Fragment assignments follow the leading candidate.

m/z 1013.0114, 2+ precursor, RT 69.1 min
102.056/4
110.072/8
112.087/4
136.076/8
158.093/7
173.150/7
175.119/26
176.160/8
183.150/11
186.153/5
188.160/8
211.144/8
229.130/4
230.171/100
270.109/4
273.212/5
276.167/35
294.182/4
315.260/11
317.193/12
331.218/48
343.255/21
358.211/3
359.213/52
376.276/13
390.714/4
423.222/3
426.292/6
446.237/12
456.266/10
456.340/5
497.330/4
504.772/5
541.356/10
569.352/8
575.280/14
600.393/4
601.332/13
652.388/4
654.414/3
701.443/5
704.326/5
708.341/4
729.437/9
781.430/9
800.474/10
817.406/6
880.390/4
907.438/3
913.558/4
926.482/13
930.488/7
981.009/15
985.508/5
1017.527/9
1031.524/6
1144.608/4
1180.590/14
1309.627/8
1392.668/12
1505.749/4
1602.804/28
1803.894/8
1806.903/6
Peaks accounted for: {"175.119": "y1", "317.193": "y3", "446.237": "y4", "575.280": "y5", "704.326": "y6", "817.406": "y7", "930.488": "y8", "1017.527": "y9", "1180.590": "y10", "1309.627": "y11", "359.213": "b1", "456.266": "b2", "569.352": "b3", "158.093": "y1-NH3", "229.130": "y2-NH3", "1392.668": "y12-CH4SO", "1505.749": "y13-CH4SO", "1602.804": "y14-CH4SO", "652.388": "b4-CH4SO", "781.430": "b5-CH4SO", "1031.524": "b7-CH4SO", "1144.608": "b8-CH4SO", "331.218": "a1", "541.356": "a3", "981.009": "p-CH4SO^2", "102.056": "E immonium", "112.087": "R-NH3 immonium", "136.076": "Y immonium", "230.171": "tag ion"}
Proposed sequence: [TMT6plex]-EPLM[Oxidation]EYSLLEEEAAR, 99%
Modified residues: a TMT 6/10/11-plex tag on the N-terminus and oxidation on M4; Chemical formula: C85[13C]4H142N19[15N]O31S; Theoretical neutral mass: 2023.9975 Da; Share of listed intensity explained: 62%; Backbone bonds with an ion: 13 of 14; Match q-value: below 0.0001; Organism: Mus musculus; Stretches of unproven order: none

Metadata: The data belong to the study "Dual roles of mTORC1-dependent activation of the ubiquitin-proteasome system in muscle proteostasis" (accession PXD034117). organism=Mus musculus. Recorded for this sample: material: skeletal muscle. Digestion of the proteins employed trypsin. Instrument = Q Exactive HF.